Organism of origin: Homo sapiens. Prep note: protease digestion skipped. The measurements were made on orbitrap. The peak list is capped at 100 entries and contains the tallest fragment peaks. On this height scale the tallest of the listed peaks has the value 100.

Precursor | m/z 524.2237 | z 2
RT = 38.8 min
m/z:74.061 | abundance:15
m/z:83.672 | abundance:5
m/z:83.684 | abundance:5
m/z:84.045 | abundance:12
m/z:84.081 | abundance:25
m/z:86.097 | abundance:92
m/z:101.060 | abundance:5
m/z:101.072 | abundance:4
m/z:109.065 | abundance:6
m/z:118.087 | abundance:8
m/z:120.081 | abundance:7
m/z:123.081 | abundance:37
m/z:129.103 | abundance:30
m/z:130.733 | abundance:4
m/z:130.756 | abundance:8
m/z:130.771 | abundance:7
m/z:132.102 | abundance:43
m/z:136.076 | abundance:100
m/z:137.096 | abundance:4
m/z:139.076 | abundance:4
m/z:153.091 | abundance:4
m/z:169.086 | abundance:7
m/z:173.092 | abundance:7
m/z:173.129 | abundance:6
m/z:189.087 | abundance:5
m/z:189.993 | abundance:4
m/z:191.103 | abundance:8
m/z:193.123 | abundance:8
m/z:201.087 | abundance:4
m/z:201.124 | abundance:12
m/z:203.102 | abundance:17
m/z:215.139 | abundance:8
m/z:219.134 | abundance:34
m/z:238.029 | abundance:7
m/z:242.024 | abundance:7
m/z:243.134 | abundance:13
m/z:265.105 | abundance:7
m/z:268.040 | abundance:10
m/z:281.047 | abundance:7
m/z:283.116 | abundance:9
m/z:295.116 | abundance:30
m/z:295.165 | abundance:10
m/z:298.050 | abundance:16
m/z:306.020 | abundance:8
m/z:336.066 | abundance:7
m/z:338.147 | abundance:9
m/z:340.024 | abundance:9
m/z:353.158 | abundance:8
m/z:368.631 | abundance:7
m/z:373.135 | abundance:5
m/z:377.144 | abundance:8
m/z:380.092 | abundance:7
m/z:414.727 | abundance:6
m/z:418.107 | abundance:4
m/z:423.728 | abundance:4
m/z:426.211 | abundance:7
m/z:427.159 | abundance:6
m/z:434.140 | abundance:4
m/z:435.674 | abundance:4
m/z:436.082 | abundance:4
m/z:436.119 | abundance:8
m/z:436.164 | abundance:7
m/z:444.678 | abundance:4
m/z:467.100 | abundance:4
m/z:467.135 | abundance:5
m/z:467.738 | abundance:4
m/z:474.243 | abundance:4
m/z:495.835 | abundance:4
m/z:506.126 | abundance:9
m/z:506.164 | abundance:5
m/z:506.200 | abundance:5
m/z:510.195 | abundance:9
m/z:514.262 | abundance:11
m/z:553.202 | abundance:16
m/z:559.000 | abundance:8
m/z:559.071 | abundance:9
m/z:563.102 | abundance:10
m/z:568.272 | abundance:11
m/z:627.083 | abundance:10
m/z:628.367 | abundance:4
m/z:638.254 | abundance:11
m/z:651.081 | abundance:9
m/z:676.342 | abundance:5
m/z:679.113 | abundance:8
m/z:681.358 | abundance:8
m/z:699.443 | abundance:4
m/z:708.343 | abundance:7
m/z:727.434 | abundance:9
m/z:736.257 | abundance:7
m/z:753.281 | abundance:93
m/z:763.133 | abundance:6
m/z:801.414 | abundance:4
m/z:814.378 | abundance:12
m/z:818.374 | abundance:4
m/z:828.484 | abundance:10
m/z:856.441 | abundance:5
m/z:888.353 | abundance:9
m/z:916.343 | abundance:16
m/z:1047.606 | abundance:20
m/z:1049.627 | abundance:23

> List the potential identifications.
1) AEHGDQDYI, probability 0.99

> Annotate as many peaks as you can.
- 84.045: immonium E-H2O
- 86.097: immonium L/I
- 101.072: immonium Q
- 132.102: y1
- 136.076: immonium Y
- 173.092: a2
- 201.087: b2
- 295.165: y2
- 338.147: b3
- 368.631: b7-NH3++
- 377.144: b7++
- 510.195: b5
- 638.254: b6
- 736.257: b7-NH3
- 753.281: b7
- 888.353: a8
- 916.343: b8

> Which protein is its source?
Bax inhibitor 1 (TMBIM6, P55061), residues 196 to 204.

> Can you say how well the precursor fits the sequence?
The m/z should be 524.2225 in theory, so the error is +2.2 ppm.

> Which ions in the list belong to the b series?
b2, b3, b5, b6, b7 and b8.

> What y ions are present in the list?
y1 and y2.